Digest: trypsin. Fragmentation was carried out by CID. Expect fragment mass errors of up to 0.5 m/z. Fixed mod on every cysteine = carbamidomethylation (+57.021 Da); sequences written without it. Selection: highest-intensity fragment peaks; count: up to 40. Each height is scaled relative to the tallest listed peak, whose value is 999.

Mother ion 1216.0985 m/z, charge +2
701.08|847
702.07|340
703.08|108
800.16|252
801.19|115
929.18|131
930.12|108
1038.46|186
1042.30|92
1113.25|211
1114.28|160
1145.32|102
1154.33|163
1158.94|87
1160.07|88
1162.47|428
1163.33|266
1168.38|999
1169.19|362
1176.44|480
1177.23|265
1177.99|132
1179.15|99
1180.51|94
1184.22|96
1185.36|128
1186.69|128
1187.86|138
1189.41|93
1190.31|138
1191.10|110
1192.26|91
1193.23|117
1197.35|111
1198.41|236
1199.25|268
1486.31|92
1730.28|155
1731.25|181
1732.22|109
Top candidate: no confident match
Precursor neutral mass: 2430.182 Da